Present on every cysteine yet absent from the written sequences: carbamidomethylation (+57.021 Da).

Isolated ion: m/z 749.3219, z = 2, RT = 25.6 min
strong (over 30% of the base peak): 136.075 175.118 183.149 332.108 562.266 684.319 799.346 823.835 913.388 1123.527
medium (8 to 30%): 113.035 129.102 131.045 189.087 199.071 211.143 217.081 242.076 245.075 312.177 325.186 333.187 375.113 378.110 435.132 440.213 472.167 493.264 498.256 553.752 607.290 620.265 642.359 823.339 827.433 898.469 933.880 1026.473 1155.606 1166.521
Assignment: (carb)-SEDPINDGEWHR - 0.99
Modified residues: carbamylation on the N-terminus
Molecular formula: C62H88N20O24
Monoisotopic mass: 1496.6280 Da
Error: +0.8 ppm
Intensity explained: 62%
Protein match: Basement membrane-specific heparan sulfate proteoglycan core protein (HSPG2, P98160)
Location: 4284-4295
Protein's organism: Homo sapiens
Observed mass: 1496.629 Da
Residues whose order the peaks leave open: E2-D3, G8-E9
Peak assignments: 131.05 is b1, 175.12 is y1, 183.15 is internal PI-CO, 211.14 is internal PI, 217.08 is internal ED-CO, 242.08 is b2-H2O, 245.08 is internal ED, 312.18 is y2, 325.19 is internal PIN, 375.11 is b3, 440.21 is internal DPIN, 472.17 is b4, 498.26 is y3, 553.75 is y9-NH3++, 562.27 is y9++, 684.32 is y5, 799.35 is y6, 913.39 is y7, 1026.47 is y8, 1123.53 is y9

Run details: The sample derives from Homo sapiens. The sample: material: urine; clinical group: healthy; extract: protein fraction (ultrafiltration retentate, digested); fraction: fraction 3-5; method: LC-MS/MS, Q Exactive. Fragmented using HCD.